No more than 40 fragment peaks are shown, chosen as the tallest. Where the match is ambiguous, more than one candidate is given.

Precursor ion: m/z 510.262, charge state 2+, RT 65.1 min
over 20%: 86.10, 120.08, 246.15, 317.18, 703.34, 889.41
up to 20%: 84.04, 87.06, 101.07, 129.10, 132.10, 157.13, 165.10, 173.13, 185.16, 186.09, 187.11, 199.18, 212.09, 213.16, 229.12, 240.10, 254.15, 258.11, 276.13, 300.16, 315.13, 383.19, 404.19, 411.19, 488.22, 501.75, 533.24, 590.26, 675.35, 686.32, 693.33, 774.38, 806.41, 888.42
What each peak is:
84.04  immonium E-H2O
86.10  immonium L/I
87.06  immonium N
101.07  immonium Q
120.08  immonium F
132.10  y1+
186.09  int. AN
229.12  y2-NH3+
240.10  int. QE-H2O
246.15  y2+
258.11  int. QE
276.13  b2+
300.16  y3-NH3+
315.13  int. QEG
317.18  y3+
404.19  b3+
501.75  precursor-NH3++
533.24  b4+
590.26  b5+
675.35  a6+
686.32  b6-NH3+
703.34  b6+
774.38  b7+
888.42  b8+
Suggested sequence: FQQEGIANI
P(correct): 99%
Share of listed intensity explained: 77%
Bonds covered: 7 of 8
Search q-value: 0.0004
Taxon: Homo sapiens
Measured neutral mass: 1018.509 Da
Order taken from the database: F1-Q2

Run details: Organism: Homo sapiens. Recorded for this sample: run type: fraction series; strain: SK-N-MC expressing HLA-A*02:01; material: cells; health: Ewing sarcoma; treatment: interferon gamma; dose: 100 IU/mL; time: 24 h; extract: HLA class I peptides (bb7.2 immunoprecipitation); fraction: 7. A protease was not used on the sample before the peptides were measured. Tandem mass spectra were obtained on Orbitrap Fusion by means of HCD fragmentation.